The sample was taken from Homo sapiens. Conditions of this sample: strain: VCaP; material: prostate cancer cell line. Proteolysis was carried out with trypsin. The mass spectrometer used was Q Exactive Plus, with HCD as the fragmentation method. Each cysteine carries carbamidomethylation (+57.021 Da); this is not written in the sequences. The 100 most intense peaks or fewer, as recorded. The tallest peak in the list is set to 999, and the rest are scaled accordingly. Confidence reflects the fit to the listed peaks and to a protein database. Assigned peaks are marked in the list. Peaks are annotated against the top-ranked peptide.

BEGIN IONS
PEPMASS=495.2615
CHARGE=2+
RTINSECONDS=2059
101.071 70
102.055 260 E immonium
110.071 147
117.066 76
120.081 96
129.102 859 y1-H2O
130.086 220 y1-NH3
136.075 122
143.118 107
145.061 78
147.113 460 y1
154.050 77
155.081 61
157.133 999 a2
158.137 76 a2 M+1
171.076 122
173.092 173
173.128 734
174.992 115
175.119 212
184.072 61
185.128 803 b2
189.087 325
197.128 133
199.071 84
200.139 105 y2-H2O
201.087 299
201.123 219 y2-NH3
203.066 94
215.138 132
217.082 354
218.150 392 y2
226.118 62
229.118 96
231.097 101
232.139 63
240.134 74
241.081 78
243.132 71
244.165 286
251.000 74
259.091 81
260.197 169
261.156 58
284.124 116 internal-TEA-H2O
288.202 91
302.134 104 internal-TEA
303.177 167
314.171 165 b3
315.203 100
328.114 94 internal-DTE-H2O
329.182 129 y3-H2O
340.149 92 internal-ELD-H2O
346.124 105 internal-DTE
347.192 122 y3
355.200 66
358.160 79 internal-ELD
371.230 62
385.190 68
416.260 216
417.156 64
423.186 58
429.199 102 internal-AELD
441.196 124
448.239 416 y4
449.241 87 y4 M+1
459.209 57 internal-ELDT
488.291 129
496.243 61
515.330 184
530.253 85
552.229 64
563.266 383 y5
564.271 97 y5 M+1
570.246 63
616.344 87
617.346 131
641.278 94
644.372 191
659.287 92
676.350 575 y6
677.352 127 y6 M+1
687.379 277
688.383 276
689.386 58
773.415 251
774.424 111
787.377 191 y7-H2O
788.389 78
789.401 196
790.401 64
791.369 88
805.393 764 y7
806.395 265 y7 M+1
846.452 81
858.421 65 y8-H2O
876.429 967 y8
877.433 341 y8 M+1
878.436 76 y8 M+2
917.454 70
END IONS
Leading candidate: IAELDTEAK [0.99]
Modified residues: none
Molecular formula: C42H72N10O17
Calculated monoisotopic mass: 988.5077 Da
Precursor mass error: +0.8 ppm
Cleavages seen: 8 of 8
Neutral mass: 988.508 Da
Order taken from the database: none